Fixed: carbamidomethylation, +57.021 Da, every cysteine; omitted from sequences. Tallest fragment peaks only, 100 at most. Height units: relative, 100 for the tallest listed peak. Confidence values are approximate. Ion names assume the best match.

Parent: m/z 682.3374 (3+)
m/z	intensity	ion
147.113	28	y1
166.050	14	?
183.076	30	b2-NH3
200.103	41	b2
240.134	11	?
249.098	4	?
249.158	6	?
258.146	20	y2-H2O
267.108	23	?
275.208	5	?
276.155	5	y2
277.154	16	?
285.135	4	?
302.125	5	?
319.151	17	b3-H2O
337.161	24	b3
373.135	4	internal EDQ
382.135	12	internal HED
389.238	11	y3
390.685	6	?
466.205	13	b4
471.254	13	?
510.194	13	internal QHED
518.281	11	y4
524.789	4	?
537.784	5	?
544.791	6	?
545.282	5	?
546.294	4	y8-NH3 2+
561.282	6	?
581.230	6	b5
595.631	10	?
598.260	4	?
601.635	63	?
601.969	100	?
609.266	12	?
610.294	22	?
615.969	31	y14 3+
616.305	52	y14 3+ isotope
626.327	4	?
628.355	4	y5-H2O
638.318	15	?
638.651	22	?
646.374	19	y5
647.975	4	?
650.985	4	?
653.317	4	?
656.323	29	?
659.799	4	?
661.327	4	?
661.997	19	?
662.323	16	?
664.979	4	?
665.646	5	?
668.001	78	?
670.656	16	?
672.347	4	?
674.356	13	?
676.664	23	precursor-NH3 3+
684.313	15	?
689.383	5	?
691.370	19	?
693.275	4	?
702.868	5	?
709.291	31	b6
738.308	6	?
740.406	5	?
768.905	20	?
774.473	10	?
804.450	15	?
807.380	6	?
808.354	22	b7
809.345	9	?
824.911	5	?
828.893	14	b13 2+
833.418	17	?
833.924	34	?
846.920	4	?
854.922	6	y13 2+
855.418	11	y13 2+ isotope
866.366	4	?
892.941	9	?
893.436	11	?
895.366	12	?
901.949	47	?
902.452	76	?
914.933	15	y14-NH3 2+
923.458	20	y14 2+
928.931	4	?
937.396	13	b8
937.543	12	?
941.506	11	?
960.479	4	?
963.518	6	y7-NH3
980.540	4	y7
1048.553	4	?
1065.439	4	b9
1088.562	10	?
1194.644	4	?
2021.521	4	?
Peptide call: AQHEDQVEQYK[Carbamyl]KELEK (0.55); else AQHEDQVEQYKK[Carbamyl]ELEK (0.45)
Protein: Prelamin-A/C (LMNA, P02545) | Protein positions: 250-265 | Organism: Homo sapiens | Measured neutral mass: 2043.990 Da

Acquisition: Organism of origin: Homo sapiens. Experimental condition: strain: LoVo. The peptides result from digestion with trypsin. The spectra were recorded with HCD fragmentation.